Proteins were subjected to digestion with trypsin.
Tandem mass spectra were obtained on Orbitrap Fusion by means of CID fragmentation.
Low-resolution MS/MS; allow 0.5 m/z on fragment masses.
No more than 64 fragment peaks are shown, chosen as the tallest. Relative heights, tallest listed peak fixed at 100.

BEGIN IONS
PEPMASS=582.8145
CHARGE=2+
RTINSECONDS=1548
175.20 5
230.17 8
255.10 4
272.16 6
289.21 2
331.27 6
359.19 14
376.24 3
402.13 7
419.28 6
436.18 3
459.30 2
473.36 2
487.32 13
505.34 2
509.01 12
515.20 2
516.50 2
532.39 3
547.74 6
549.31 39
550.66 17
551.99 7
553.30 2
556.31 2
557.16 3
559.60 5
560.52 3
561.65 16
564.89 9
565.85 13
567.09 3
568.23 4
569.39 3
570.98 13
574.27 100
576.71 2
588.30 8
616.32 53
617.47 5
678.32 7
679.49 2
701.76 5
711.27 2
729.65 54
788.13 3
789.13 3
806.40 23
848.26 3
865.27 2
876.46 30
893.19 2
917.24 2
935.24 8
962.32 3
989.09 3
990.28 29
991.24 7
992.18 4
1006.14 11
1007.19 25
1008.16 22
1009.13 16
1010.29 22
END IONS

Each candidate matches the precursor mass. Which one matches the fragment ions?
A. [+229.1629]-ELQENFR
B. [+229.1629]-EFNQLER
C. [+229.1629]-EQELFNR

C, peptide [+229.1629]-EQELFNR. Matches (b and y ions) = 7 for A, 4 for B and 12 for C.

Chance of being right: 99%
Peak labels:
- 574.27: prec-H2O++
- 616.32: b3
- 549.31: y4
- 876.46: b5
- 806.40: y6
- 359.19: b1
- 487.32: b2
- 588.30: a3
- 678.32: y5
- 419.28: y3-NH3
- 272.16: y2-NH3
- 331.27: a1
- 617.47: b3 M+1
- 175.20: y1
- 436.18: y3
- 679.49: y5 M+1
- 459.30: a2
- 289.21: y2